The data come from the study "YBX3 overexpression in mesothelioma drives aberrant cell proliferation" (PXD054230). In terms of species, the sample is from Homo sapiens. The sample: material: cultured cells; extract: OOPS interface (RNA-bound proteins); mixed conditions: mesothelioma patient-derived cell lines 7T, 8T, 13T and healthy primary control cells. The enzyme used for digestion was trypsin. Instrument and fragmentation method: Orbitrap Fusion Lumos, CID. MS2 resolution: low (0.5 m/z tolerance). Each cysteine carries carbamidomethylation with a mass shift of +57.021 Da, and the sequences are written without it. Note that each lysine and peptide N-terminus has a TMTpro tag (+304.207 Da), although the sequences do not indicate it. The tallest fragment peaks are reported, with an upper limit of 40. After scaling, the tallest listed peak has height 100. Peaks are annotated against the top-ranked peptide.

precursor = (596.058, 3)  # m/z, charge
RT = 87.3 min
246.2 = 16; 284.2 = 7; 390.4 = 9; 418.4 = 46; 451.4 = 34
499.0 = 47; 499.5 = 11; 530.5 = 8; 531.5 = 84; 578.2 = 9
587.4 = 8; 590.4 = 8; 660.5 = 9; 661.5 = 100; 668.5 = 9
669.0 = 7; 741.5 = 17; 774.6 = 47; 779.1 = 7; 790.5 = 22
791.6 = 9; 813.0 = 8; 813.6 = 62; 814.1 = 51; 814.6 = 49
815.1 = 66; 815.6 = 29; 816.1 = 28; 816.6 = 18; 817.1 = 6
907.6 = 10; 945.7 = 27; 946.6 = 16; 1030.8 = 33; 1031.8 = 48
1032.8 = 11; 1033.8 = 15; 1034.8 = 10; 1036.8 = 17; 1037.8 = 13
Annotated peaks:
451.4 → y1 +K
499.0 → y3^2+ +IK
246.2 → b2^2+ +SV
790.5 → b5 +LAD
668.5 → b7^2+ +IK
587.4 → b3-NH3
590.4 → precursor-H2O^3+
791.6 → b5 isotope
Leading candidate: SVLADIKK [probable, 90%]
Mods: only the fixed ones; Calculated monoisotopic mass: 1785.1546 Da; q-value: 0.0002; Species: Homo sapiens; Precursor neutral mass: 1785.152 Da; Order not shown by the fragments: S1-V2, L3-D5, I6-K7